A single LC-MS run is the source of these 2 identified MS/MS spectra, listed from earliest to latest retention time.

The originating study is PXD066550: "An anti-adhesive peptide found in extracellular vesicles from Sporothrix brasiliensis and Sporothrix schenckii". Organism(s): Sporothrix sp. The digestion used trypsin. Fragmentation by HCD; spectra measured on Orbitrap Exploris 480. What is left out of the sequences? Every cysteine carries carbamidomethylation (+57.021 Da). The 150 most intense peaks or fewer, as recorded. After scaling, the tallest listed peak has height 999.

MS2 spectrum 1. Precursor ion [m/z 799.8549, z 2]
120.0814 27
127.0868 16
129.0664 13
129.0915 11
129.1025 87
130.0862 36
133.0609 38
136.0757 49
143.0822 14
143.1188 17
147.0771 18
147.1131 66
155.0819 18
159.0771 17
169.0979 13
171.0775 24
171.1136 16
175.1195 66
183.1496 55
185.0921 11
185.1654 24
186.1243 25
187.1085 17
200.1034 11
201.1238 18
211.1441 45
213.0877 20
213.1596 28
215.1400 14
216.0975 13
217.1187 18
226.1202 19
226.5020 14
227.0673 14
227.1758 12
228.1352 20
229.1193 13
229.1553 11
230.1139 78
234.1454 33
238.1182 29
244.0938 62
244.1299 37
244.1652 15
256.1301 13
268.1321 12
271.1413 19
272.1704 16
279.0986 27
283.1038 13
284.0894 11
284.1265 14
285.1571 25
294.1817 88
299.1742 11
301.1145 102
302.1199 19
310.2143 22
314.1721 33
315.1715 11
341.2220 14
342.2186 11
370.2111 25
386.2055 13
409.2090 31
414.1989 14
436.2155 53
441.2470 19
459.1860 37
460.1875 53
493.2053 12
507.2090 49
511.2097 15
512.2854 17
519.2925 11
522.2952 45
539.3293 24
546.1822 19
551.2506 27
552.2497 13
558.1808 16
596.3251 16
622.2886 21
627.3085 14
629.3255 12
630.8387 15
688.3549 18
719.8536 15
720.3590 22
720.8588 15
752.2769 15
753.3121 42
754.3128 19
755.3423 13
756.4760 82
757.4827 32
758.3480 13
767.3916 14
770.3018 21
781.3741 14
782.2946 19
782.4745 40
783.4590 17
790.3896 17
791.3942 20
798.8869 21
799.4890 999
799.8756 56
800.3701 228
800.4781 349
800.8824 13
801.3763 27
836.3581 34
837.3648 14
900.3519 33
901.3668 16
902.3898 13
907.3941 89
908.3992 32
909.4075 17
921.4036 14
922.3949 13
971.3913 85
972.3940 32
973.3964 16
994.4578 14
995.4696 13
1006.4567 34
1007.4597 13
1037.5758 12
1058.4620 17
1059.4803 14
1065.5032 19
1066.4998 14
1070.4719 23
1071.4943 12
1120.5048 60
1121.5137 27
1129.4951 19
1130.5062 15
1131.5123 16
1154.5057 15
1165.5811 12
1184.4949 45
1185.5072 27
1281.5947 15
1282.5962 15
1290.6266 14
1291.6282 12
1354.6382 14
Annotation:
| m/z | ion |
|---|---|
| 175.12 | y1 +R |
| 436.22 | y4 +SSS |
| 551.25 | y5 +D |
| 622.29 | y6 +A |
| 753.31 | y7 +M |
| 900.35 | y8 +M(ox) |
| 971.39 | y9 +A |
| 1070.47 | y10 +V |
| 1184.49 | y11 +N |
| 244.09 | b2 +DQ |
| 301.11 | b3 +G |
| 414.20 | b4 +L |
| 627.31 | b6 +NV |
| 836.36 | y8-CH4SO |
| 907.39 | y9-CH4SO |
| 1006.46 | y10-CH4SO |
| 1120.50 | y11-CH4SO |
| 227.07 | b2-NH3 |
| 283.10 | b3-H2O |
| 284.09 | b3-NH3 |
| 511.21 | b5-NH3 |
| 216.10 | a2 |
| 386.21 | a4 |
| 285.16 | GLN internal |
| 299.17 | QGL internal |
| 302.12 | b3+i |
| 552.25 | y5+i |
| 754.31 | y7+i |
| 837.36 | y8-CH4SO+i |
| 908.40 | y9-CH4SO+i |
| 909.41 | y9-CH4SO+2i |
| 972.39 | y9+i |
| 973.40 | y9+2i |
| 1007.46 | y10-CH4SO+i |
| 1121.51 | y11-CH4SO+i |
| 1185.51 | y11+i |
Top candidate: DQGLNVAM(ox)MADSSSR as its M+1 isotope
Estimated confidence: 0.95
PTMs: oxidation on M8
Elemental formula: C61H104N20O26S2
Intensity explained: 22%
Precursor neutral mass: 1597.695 Da (M+1 peak)

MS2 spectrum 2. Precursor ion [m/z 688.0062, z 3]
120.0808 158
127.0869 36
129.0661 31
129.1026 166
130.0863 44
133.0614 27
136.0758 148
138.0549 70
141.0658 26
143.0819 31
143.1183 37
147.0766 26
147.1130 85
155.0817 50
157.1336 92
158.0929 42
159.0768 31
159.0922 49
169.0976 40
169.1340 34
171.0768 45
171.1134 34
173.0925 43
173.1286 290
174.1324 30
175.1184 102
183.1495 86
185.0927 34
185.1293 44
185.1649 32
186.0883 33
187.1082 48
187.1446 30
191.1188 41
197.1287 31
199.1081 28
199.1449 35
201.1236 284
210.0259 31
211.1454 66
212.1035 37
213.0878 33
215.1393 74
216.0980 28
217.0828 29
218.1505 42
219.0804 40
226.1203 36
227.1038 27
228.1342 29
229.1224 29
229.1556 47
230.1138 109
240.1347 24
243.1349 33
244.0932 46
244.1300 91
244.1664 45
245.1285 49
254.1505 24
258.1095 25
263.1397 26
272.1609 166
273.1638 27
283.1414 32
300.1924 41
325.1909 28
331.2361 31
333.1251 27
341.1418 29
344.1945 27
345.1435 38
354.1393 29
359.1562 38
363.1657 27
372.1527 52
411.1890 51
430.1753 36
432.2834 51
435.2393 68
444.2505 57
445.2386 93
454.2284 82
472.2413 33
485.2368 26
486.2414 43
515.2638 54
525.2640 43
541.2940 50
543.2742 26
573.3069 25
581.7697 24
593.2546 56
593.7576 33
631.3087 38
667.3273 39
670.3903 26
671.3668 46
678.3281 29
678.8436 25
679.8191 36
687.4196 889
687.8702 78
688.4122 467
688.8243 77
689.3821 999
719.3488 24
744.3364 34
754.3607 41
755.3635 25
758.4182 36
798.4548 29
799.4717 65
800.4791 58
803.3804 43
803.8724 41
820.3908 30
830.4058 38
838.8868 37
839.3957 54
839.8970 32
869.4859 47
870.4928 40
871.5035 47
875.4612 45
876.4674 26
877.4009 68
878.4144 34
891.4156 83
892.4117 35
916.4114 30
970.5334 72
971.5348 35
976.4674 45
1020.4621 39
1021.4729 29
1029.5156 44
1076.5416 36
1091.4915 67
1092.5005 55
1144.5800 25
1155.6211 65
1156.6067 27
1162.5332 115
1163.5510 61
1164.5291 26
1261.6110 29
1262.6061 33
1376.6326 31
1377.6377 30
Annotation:
| m/z | ion |
|---|---|
| 175.12 | y1 +R |
| 435.24 | y3 +PY |
| 667.33 | y5 +TM |
| 754.36 | y6 +S |
| 891.42 | y7 +H |
| 1020.46 | y8 +E |
| 1091.49 | y9 +A |
| 1162.53 | y10 +A |
| 581.77 | y10^2 |
| 1261.61 | y11 +V |
| 631.31 | y11^2 |
| 1376.63 | y12 +D |
| 803.38 | y14^2 +TQ |
| 838.89 | y15^2 +A |
| 201.12 | b2 +SL |
| 272.16 | b3 +A |
| 970.53 | b10 |
| 158.09 | y1-NH3 |
| 679.82 | y12-H2O^2 |
| 744.34 | y13-NH3^2 |
| 254.15 | b3-H2O |
| 173.13 | a2 |
| 244.17 | a3 |
| 345.14 | TQD internal |
| 136.08 | Imm-Y |
| 174.13 | a2+i |
| 273.16 | b3+i |
| 755.36 | y6+i |
| 839.40 | y15^2+i |
| 839.90 | y15^2+2i |
| 892.41 | y7+i |
| 971.53 | b10+i |
| 1021.47 | y8+i |
| 1092.50 | y9+i |
| 1262.61 | y11+i |
| 1377.64 | y12+i |
Top candidate: SLAIATQDVAAEHSTMPYR as its M+1 isotope
Estimated confidence: 0.98
PTMs: none
Elemental formula: C88H141N25O30S
Intensity explained: 24%
Precursor neutral mass: 2060.997 Da (M+1 peak)